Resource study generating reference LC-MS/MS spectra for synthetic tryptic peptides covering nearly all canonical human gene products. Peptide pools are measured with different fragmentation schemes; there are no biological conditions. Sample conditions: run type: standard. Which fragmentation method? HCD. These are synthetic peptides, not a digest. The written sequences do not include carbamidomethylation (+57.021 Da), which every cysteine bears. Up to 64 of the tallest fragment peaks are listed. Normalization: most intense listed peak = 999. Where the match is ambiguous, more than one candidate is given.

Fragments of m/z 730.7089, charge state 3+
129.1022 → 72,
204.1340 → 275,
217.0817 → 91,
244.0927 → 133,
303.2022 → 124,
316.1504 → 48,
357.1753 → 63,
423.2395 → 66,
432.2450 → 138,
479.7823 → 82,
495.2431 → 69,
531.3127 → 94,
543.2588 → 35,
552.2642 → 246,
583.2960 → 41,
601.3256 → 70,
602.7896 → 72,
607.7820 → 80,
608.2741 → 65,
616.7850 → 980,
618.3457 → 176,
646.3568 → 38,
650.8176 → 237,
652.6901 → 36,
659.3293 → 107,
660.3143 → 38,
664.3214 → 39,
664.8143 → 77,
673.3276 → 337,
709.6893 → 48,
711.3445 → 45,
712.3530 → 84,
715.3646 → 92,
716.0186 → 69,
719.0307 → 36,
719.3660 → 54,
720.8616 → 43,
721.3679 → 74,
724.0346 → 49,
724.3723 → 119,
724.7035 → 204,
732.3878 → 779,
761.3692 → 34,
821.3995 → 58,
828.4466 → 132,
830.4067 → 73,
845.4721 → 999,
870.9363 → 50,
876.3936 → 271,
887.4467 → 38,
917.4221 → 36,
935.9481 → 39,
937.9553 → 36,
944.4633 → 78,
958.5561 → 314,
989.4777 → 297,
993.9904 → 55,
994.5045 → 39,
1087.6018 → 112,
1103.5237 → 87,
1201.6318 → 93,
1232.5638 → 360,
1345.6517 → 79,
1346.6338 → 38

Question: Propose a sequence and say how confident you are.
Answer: SEVKTDTDINEILNSVEVGK
Probability: 99%
Alternatives: -

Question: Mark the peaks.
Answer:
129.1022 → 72 [y1-H2O],
204.1340 → 275 [y2],
217.0817 → 91 [b2],
244.0927 → 133 [internal NE],
303.2022 → 124 [y3],
316.1504 → 48 [b3],
357.1753 → 63 [internal INE],
423.2395 → 66 [y8²⁺],
432.2450 → 138 [y4],
479.7823 → 82 [y9²⁺],
495.2431 → 69 [b9²⁺],
531.3127 → 94 [y5],
543.2588 → 35 [b10-H2O²⁺],
552.2642 → 246 [b10²⁺],
583.2960 → 41 [n/a],
601.3256 → 70 [y11²⁺],
602.7896 → 72 [n/a],
607.7820 → 80 [b11-H2O²⁺],
608.2741 → 65 [b11-NH3²⁺],
616.7850 → 980 [b11²⁺],
618.3457 → 176 [y6],
646.3568 → 38 [n/a],
650.8176 → 237 [n/a],
652.6901 → 36 [n/a],
659.3293 → 107 [n/a],
660.3143 → 38 [b6],
664.3214 → 39 [b12-H2O²⁺],
664.8143 → 77 [b12-NH3²⁺],
673.3276 → 337 [b12²⁺],
709.6893 → 48 [n/a],
711.3445 → 45 [n/a],
712.3530 → 84 [n/a],
715.3646 → 92 [y7-NH3],
716.0186 → 69 [n/a],
719.0307 → 36 [n/a],
719.3660 → 54 [n/a],
720.8616 → 43 [b13-H2O²⁺],
721.3679 → 74 [b13-H2O²⁺ isotope],
724.0346 → 49 [n/a],
724.3723 → 119 [n/a],
724.7035 → 204 [prec-H2O³⁺],
732.3878 → 779 [y7],
761.3692 → 34 [b7],
821.3995 → 58 [b15-H2O²⁺],
828.4466 → 132 [y8-NH3],
830.4067 → 73 [b15²⁺],
845.4721 → 999 [y8],
870.9363 → 50 [b16-H2O²⁺],
876.3936 → 271 [b8],
887.4467 → 38 [n/a],
917.4221 → 36 [n/a],
935.9481 → 39 [b17-NH3²⁺],
937.9553 → 36 [n/a],
944.4633 → 78 [b17²⁺],
958.5561 → 314 [y9],
989.4777 → 297 [b9],
993.9904 → 55 [b18²⁺],
994.5045 → 39 [n/a],
1087.6018 → 112 [y10],
1103.5237 → 87 [b10],
1201.6318 → 93 [y11],
1232.5638 → 360 [b11],
1345.6517 → 79 [b12],
1346.6338 → 38 [n/a]

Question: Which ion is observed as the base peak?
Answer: m/z 845.4721 corresponds to y8, i.e. the last 8 residues (LNSVEVGK), charge 1+.

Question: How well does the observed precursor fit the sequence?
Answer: Calculated m/z: 730.7094; error: -0.7 ppm.